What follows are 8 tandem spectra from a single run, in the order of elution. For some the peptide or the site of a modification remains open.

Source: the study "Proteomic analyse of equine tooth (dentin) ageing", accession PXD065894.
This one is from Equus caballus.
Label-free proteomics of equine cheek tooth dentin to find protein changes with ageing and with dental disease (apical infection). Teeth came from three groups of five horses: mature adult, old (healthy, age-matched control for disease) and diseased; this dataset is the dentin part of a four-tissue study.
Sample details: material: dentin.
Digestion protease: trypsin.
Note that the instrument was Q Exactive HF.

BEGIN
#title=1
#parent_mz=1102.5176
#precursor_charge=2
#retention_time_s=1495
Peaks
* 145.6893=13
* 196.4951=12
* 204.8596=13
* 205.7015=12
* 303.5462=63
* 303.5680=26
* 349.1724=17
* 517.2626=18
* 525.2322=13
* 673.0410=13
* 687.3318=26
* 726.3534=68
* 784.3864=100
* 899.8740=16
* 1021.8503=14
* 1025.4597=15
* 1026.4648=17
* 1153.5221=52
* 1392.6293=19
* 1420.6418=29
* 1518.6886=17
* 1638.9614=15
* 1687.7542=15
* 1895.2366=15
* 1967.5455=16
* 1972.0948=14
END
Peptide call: GETGPAGRP[Oxidation]GEAGPP[Oxidation]GPP[Oxidation]GP[Oxidation]AGEK (speculative)
Fragment ions: {"y5": 517.2626, "int P[Oxidation]GEAGP": 525.2322, "y7": 687.3318, "b8": 726.3534, "y8": 784.3864, "b11": 1025.4597, "b11 iso1": 1026.4648, "b13": 1153.5221, "b16": 1420.6418, "b19": 1687.7542}

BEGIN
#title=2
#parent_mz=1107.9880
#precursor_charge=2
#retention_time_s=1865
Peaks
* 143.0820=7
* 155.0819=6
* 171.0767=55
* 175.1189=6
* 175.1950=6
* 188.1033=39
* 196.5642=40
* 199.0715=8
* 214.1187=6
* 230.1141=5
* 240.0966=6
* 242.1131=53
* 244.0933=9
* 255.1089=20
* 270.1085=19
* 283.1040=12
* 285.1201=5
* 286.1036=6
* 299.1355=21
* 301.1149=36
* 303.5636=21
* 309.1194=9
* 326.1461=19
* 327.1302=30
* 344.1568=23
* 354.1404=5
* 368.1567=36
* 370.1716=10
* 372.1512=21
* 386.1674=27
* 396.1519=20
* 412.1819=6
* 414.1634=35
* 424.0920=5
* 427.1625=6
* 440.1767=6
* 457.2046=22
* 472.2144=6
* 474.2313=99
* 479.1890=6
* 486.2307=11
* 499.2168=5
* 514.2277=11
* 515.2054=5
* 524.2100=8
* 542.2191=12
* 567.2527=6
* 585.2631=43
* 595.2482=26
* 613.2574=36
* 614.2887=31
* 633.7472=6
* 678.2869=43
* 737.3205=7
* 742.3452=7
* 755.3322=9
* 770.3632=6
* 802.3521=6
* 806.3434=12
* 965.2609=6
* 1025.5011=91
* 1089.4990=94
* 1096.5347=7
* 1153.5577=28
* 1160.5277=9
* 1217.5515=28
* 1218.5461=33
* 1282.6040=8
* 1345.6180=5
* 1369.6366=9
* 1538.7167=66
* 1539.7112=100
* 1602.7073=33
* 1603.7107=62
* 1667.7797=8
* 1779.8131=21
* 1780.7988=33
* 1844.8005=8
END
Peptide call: GDAGAP[Oxidation]GAP[Oxidation]GSQGAP[Oxidation]GLQGM[Oxidation]P[Oxidation]GER (fair)
Fragment ions: {"y1": 175.1189, "int GAP[Oxidation]": 242.1131, "b3": 244.0933, "b4-H2O": 283.1040, "int GAP[Oxidation]G": 299.1355, "b4": 301.1149, "y3-NH3": 344.1568, "b5-H2O": 354.1404, "int QGAP[Oxidation]": 370.1716, "b5": 372.1512, "int P[Oxidation]GSQ": 386.1674, "int P[Oxidation]GAP[Oxidation]G": 412.1819, "y4-NH3": 457.2046, "y4": 474.2313, "int P[Oxidation]GAP[Oxidation]GS": 499.2168, "a7": 514.2277, "b7-H2O": 524.2100, "b7": 542.2191, "a8": 585.2631, "b8-H2O": 595.2482, "b8": 613.2574, "y6-CH4SO": 614.2887, "y6": 678.2869, "y7-CH4SO": 742.3452, "y7": 806.3434, "y10-CH4SO": 1025.5011, "y10": 1089.4990, "y11-CH4SO": 1096.5347, "y12-CH4SO": 1153.5577, "y11": 1160.5277, "y12": 1217.5515, "y12 iso1": 1218.5461, "y13": 1345.6180, "y16-CH4SO": 1538.7167, "y16-CH4SO iso1": 1539.7112, "y16": 1602.7073, "y16 iso1": 1603.7107}

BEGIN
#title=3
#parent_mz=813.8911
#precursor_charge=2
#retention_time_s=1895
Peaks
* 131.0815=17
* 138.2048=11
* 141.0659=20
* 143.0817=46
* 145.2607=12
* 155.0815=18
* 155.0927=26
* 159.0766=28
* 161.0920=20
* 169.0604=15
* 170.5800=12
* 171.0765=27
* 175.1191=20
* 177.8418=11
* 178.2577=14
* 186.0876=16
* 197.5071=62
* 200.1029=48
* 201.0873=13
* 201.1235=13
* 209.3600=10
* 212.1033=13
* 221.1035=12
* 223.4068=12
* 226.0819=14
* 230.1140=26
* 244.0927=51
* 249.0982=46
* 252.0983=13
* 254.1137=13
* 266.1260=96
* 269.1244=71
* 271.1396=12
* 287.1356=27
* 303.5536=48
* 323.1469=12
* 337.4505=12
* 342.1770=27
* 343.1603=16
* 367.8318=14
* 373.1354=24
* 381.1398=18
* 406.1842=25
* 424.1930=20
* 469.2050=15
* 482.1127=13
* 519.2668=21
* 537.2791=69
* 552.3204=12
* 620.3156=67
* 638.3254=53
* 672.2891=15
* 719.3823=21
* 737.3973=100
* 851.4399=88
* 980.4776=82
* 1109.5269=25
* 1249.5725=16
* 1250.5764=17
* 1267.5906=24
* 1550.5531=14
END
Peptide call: HQGTITVNEEGTQAAA (firm)
Fragment ions: {"int GT-CO": 131.0815, "int GT-H2O": 141.0659, "y2-H2O": 143.0817, "int GT": 159.0766, "y2": 161.0920, "int QG": 186.0876, "int QA": 200.1029, "int TV": 201.1235, "int TQ-H2O": 212.1033, "int NE-H2O": 226.0819, "int TQ": 230.1140, "int NE": 244.0927, "b2-NH3": 249.0982, "b2": 266.1260, "int QGT-H2O": 269.1244, "int QAA": 271.1396, "int QGT": 287.1356, "b3": 323.1469, "y4-H2O": 342.1770, "y4-NH3": 343.1603, "int NEE": 373.1354, "b4-H2O": 406.1842, "b4": 424.1930, "b5-H2O": 519.2668, "b5": 537.2791, "b6-H2O": 620.3156, "b6": 638.3254, "b7-H2O": 719.3823, "b7": 737.3973, "b8": 851.4399, "b9": 980.4776, "b10": 1109.5269, "b12-H2O": 1249.5725, "b12-NH3": 1250.5764, "b12": 1267.5906}

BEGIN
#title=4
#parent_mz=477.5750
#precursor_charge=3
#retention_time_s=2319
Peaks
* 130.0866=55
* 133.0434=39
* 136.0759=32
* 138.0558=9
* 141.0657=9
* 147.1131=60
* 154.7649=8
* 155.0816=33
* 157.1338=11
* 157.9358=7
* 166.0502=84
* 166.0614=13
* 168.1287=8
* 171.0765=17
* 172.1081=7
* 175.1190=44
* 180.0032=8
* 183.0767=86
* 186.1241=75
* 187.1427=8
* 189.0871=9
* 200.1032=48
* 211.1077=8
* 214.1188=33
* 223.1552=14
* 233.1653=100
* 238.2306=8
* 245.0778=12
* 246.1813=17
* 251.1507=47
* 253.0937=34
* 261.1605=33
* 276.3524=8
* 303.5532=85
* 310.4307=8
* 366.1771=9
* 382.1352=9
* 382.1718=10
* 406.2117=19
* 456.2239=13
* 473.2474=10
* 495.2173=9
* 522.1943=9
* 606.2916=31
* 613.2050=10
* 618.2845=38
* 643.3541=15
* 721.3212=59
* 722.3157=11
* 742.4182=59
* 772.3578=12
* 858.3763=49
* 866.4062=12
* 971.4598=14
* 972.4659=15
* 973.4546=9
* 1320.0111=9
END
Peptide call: AQFILHDQ[Deamidated]AC[Carbamidomethyl]VK (good)
Fragment ions: {"y1-NH3": 130.0866, "immonium C(cam)": 133.0434, "y1": 147.1131, "a2": 172.1081, "b2-NH3": 183.0767, "b2": 200.1032, "y2": 246.1813, "int LHD": 366.1771, "int HDQ[Deamidated]": 382.1352, "y3": 406.2117, "int LHDQ[Deamidated]": 495.2173, "y5": 606.2916, "y6": 721.3212, "y7": 858.3763, "y8": 971.4598, "y8 iso1": 972.4659}

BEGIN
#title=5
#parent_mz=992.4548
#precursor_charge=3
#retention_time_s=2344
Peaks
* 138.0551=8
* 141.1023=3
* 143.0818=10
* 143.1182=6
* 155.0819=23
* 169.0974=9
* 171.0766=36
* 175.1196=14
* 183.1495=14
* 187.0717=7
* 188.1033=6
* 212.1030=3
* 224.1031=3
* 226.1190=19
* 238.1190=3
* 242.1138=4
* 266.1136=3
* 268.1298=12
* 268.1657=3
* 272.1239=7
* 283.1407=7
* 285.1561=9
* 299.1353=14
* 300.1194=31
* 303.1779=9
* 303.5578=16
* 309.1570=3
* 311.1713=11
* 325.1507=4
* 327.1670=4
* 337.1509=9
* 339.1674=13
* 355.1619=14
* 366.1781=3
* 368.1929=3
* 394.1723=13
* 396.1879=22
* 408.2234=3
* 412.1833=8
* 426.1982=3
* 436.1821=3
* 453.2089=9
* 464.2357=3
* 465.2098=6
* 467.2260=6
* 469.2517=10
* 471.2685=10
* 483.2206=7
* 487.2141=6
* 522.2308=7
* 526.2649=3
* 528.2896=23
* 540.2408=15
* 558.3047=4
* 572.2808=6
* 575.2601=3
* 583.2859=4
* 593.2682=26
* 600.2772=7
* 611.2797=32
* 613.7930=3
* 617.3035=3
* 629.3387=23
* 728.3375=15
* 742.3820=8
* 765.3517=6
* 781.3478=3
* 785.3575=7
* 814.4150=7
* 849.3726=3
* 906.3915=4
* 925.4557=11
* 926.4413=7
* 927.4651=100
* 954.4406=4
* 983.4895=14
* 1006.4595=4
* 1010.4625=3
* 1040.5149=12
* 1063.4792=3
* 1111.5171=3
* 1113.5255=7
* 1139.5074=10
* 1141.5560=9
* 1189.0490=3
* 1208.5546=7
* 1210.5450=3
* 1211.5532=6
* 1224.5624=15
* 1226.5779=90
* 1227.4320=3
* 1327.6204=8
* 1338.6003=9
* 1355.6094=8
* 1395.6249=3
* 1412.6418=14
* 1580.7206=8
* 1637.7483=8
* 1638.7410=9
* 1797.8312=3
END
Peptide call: GPP[Oxidation]GASGAP[Oxidation]GPQGFQGPAGEP[Oxidation]GEP[Oxidation]GQTGPAGAR (fair); or GPP[Oxidation]GASGAPGP[Oxidation]QGFQGPAGEP[Oxidation]GEP[Oxidation]GQTGPAGAR (speculative)
Fragment ions under the best match: {"int PA-CO": 141.1023, "int P[Oxidation]G-CO": 143.0818, "b2": 155.0819, "int PA": 169.0974, "int P[Oxidation]G": 171.0766, "y1": 175.1196, "int GE": 187.0717, "int PQ": 226.1190, "int P[Oxidation]GA": 242.1138, "b3": 268.1298, "int GPQ": 283.1407, "int P[Oxidation]GQ": 299.1353, "int GEP[Oxidation]": 300.1194, "y3": 303.1779, "b4": 325.1507, "int TGPA": 327.1670, "int PP[Oxidation]GA": 339.1674, "int PAGE": 355.1619, "a5": 368.1929, "b5": 396.1879, "int PP[Oxidation]GAS": 426.1982, "int P[Oxidation]GPQG": 453.2089, "y10++": 464.2357, "b6-H2O": 465.2098, "y5": 471.2685, "b6": 483.2206, "b7-H2O": 522.2308, "y6": 528.2896, "b7": 540.2408, "a8": 583.2859, "b8-H2O": 593.2682, "int P[Oxidation]GPQGF": 600.2772, "b8": 611.2797, "y13++": 613.7930, "y7": 629.3387, "b10": 781.3478, "y9": 814.4150, "y10": 927.4651, "b12": 1006.4595, "b13": 1063.4792, "y12": 1113.5255, "y13-H2O": 1208.5546, "b14": 1210.5450, "y13": 1226.5779, "b15": 1338.6003, "y14": 1355.6094, "b16": 1395.6249, "y15": 1412.6418, "y17": 1580.7206, "y18": 1637.7483, "y18 iso1": 1638.7410}

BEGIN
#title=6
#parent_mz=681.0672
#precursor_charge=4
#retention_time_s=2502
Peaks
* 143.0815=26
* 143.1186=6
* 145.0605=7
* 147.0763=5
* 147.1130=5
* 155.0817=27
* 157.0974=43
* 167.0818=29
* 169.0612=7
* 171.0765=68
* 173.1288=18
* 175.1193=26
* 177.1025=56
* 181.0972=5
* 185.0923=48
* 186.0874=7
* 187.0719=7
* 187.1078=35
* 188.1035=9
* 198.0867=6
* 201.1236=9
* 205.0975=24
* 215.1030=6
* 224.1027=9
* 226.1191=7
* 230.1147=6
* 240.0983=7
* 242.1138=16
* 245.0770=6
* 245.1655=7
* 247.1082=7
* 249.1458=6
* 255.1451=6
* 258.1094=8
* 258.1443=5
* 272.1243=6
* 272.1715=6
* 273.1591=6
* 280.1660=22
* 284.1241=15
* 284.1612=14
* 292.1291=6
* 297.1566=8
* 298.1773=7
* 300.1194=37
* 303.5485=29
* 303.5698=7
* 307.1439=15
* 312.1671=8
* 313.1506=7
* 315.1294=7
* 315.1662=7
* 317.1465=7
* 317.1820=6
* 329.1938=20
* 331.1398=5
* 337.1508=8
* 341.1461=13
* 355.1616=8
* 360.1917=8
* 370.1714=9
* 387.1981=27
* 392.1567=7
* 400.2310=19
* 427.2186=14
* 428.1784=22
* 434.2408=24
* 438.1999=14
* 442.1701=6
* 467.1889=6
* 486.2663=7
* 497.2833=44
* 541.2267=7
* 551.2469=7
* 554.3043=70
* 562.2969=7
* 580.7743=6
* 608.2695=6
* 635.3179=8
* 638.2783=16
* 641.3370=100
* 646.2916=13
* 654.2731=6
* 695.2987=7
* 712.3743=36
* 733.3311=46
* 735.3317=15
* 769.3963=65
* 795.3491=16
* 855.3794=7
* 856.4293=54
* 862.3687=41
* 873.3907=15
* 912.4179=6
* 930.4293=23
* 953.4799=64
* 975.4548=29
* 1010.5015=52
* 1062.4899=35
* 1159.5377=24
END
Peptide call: GFSGLQGP[Oxidation]P[Oxidation]GPP[Oxidation]GSP[Oxidation]GEQGPSGASGPAGPR (tentative)
Fragment ions: {"y1": 175.1193, "a2": 177.1025, "b2": 205.0975, "int GPS-H2O": 224.1027, "int GPA": 226.1191, "int P[Oxidation]GS-H2O": 240.0983, "int GPS": 242.1138, "y5++": 249.1458, "y2-NH3": 255.1451, "int P[Oxidation]GS": 258.1094, "int SGL": 258.1443, "y2": 272.1715, "int GP[Oxidation]P[Oxidation]": 284.1241, "b3": 292.1291, "int P[Oxidation]GE": 300.1194, "y3-NH3": 312.1671, "int PSGA": 313.1506, "int GEQ": 315.1294, "y3": 329.1938, "b4-H2O": 331.1398, "int GP[Oxidation]P[Oxidation]G": 341.1461, "int PP[Oxidation]GS": 355.1616, "int QGPS": 370.1714, "y4": 400.2310, "int P[Oxidation]GEQ": 428.1784, "int P[Oxidation]GPP[Oxidation]G": 438.1999, "y5": 497.2833, "int P[Oxidation]P[Oxidation]GPP[Oxidation]G": 551.2469, "y6": 554.3043, "y7": 641.3370, "y8": 712.3743, "y9": 769.3963, "y10": 856.4293, "b10-H2O": 912.4179, "b10": 930.4293, "y11": 953.4799, "y12": 1010.5015}

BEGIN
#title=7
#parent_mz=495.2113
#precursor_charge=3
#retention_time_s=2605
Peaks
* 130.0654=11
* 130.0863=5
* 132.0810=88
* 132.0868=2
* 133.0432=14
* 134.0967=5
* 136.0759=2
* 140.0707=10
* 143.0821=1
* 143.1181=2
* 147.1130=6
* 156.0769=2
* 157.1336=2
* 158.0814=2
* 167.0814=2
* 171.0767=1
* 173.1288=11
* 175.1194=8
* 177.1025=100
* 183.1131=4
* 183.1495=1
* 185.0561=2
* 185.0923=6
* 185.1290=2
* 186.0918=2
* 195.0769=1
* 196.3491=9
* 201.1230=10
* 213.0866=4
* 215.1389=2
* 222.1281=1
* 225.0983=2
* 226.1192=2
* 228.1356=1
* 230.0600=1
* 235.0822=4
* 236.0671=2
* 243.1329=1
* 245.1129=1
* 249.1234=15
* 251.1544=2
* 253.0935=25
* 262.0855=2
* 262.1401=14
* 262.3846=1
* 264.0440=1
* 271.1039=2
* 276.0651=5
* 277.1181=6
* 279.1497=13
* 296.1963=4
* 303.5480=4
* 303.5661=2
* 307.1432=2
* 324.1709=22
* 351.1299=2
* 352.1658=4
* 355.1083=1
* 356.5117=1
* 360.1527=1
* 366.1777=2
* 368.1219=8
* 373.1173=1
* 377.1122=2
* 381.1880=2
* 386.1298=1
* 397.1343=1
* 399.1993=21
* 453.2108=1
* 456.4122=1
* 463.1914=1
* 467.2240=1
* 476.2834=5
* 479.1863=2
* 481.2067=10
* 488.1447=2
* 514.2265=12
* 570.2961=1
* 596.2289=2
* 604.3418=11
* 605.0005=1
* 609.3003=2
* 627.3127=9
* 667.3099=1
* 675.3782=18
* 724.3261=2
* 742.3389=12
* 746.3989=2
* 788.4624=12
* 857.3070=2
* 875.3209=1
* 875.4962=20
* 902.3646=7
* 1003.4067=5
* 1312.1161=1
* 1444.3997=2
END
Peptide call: [Carbamidomethyl]-FFETC[Carbamidomethyl]DLDHDK (fair)
Fragment ions: {"y1-NH3": 130.0863, "immonium C(cam)": 133.0432, "y1": 147.1130, "a1": 177.1025, "y2-NH3": 245.1129, "y2": 262.1401, "a2": 324.1709, "b2": 352.1658, "int LDH": 366.1777, "int DHD": 368.1219, "int TC[Carbamidomethyl]D": 377.1122, "y3-H2O": 381.1880, "y3": 399.1993, "a3": 453.2108, "b3": 481.2067, "y4": 514.2265, "y5-H2O": 609.3003, "y5": 627.3127, "y6-H2O": 724.3261, "y6": 742.3389, "b6": 857.3070, "y7": 902.3646, "y8": 1003.4067}

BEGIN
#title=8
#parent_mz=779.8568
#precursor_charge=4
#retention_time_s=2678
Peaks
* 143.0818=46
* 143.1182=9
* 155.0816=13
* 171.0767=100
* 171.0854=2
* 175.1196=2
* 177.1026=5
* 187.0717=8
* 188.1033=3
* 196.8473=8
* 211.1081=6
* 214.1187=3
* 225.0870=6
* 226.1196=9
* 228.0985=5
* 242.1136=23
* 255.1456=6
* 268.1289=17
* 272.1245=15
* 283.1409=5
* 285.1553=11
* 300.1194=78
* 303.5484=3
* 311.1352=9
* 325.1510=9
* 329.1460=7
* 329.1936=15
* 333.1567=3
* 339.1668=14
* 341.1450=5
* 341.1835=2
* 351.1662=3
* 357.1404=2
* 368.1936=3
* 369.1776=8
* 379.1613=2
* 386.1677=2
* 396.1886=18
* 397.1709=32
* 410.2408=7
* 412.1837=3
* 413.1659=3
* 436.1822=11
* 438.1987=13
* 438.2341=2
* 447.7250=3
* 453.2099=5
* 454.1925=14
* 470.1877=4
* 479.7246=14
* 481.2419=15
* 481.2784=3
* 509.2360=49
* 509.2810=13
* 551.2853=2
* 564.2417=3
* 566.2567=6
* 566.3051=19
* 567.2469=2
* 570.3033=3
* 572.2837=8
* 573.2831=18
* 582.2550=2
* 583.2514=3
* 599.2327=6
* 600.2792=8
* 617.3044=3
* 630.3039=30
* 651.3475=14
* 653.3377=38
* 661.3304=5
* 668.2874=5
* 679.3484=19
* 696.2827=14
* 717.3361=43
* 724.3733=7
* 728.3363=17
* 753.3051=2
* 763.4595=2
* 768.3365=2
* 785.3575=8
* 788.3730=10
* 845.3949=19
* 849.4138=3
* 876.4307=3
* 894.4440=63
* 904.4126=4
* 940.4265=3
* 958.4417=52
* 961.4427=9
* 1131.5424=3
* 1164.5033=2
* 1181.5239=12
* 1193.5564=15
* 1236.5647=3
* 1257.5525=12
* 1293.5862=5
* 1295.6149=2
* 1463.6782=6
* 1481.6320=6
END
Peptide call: GLP[Oxidation]GPP[Oxidation]GAP[Oxidation]GPQGFQGPP[Oxidation]GEP[Oxidation]GEP[Oxidation]GASGPM[Oxidation]GPR (speculative)
Fragment ions: {"a2": 143.1182, "y1": 175.1196, "int P[Oxidation]GA": 242.1136, "y2-NH3": 255.1456, "int P[Oxidation]GP": 268.1289, "int GPQ": 283.1409, "int P[Oxidation]GE": 300.1194, "int GPP[Oxidation]G": 325.1510, "int P[Oxidation]GAS": 329.1460, "y3": 329.1936, "int QGF": 333.1567, "int PP[Oxidation]GA": 339.1668, "b4": 341.1835, "int GEP[Oxidation]G": 357.1404, "int P[Oxidation]GASG": 386.1677, "int P[Oxidation]GPQ": 396.1886, "int PP[Oxidation]GE": 397.1709, "a5": 410.2408, "int P[Oxidation]GAP[Oxidation]G": 412.1837, "int P[Oxidation]GEP[Oxidation]": 413.1659, "int P[Oxidation]GPP[Oxidation]G": 438.1987, "b5": 438.2341, "y10-CH4SO++": 447.7250, "int P[Oxidation]GPQG": 453.2099, "int P[Oxidation]GEP[Oxidation]G": 470.1877, "y10++": 479.7246, "int P[Oxidation]GPP[Oxidation]GA": 509.2360, "y5-CH4SO": 509.2810, "b6": 551.2853, "y12-NH3++": 564.2417, "y6-CH4SO": 566.3051, "y5": 573.2831, "int P[Oxidation]GEP[Oxidation]GE": 599.2327, "int P[Oxidation]GPQGF": 600.2792, "y6": 630.3039, "a8": 651.3475, "y7-CH4SO": 653.3377, "b8-H2O": 661.3304, "b8": 679.3484, "y7": 717.3361, "y8-CH4SO": 724.3733, "y8": 788.3730, "y9": 845.3949, "b10": 849.4138, "y10-CH4SO": 894.4440, "y10-H2O": 940.4265, "y10": 958.4417, "b13": 1131.5424, "y13-CH4SO": 1193.5564, "y13": 1257.5525, "b16": 1463.6782}